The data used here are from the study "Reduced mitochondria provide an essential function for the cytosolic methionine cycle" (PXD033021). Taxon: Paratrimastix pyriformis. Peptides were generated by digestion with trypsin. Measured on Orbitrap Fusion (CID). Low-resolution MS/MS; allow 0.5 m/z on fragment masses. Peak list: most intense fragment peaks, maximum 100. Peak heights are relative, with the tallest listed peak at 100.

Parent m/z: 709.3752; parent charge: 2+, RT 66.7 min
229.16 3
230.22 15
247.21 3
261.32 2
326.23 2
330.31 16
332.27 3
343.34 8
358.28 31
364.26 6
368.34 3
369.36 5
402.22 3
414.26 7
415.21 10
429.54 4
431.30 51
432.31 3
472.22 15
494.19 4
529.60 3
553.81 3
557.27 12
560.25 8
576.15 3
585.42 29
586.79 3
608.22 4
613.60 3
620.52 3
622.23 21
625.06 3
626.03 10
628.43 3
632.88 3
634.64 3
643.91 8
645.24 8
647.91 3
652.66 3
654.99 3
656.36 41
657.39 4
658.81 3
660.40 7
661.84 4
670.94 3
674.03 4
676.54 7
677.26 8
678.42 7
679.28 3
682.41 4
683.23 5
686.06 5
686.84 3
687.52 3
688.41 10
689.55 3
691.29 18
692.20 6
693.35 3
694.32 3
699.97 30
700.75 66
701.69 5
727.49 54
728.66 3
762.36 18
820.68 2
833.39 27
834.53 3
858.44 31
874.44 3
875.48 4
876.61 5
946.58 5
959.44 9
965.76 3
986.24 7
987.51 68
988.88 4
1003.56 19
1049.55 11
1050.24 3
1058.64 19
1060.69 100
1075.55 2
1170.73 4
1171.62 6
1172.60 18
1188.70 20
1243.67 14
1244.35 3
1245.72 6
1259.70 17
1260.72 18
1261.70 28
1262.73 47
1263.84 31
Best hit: [+229.1629]-QGGLAAMQ[+0.9840]ANAR
Estimated probability: 0.99
Modifications: a TMT 6/10/11-plex tag on the N-terminus and deamidation on Q8; Formula: C55[13C]4H101N18[15N]O19S; Calculated monoisotopic mass: 1416.7346 Da; Precursor mass error: +0.9 ppm; Intensity explained: 59%; Cleavages seen: 11 of 11; Species: Paratrimastix pyriformis; Observed mass: 1416.736 Da
Marked peaks: {"y4": 431.30, "y5": 560.25, "y6": 691.29, "y7": 762.36, "y8": 833.39, "y9": 946.58, "y10": 1003.56, "y11": 1060.69, "b1": 358.28, "b2": 415.21, "b3": 472.22, "b4": 585.42, "b5": 656.36, "b6": 727.49, "b7": 858.44, "b8": 987.51, "b9": 1058.64, "b10": 1172.60, "b11": 1243.67, "y2-NH3": 229.16, "y4-NH3": 414.26, "a1": 330.31, "a4": 557.27, "a5": 628.43, "precursor-H2O++": 700.75, "y4 13C": 432.31, "b5 13C": 657.39, "y6 13C": 692.20, "b6 13C": 728.66, "y8 13C": 834.53}